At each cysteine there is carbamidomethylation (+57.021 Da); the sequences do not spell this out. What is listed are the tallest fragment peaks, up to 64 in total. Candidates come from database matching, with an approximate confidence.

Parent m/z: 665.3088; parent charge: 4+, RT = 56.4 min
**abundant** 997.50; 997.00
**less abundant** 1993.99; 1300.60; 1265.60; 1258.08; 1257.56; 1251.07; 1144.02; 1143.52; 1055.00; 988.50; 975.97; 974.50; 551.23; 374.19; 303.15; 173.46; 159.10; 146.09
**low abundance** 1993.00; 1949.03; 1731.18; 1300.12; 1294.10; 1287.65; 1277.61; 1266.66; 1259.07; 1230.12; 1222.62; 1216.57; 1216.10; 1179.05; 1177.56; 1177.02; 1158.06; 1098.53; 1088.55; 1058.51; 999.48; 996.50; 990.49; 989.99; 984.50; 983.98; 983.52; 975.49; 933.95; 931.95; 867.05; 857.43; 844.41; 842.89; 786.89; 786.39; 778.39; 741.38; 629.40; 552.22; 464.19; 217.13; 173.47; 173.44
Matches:
- QACSSQPAQMLSVDTGHADRQASGR	0.90
Modified residues: only the fixed ones
Molecular formula: C104H172N38O40S2
Intensity explained: 25%
Cleavages seen: 9 of 24
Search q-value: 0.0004
Source protein: Tau-tubulin kinase 1 (Ttbk1, Q6PCN3)
Location: 488-512
Protein's organism: Mus musculus
Measured neutral mass: 2657.206 Da
Order taken from the database: C3-S4, Q6-Q9, M10-H17, A18-Q21, S23-G24
Fragment matches: c1+ 146.09; z1+ 159.10; c2+ 217.13; z3+ 303.15; z4+ 374.19; c4+ 464.19; c5+ 551.23; z16++ 842.89; z8+ 844.41; z20++ 1055.00; z21++ 1098.53; c21++ 1143.52; c21++ isotope 1144.02; c22++ 1179.05; c24++ 1251.07; z24++ 1257.56

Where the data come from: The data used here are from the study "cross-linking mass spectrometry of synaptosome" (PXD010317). The specimen is from Mus musculus. The sample: run type: fraction series; strain: C57BL/6; material: cerebellum; extract: synaptosome fraction; treatment: DSSO cross-linking; fraction: SCX fraction 17. Proteins were proteolysed with trypsin. Spectra from LTQ Orbitrap Elite, fragmentation method ETD.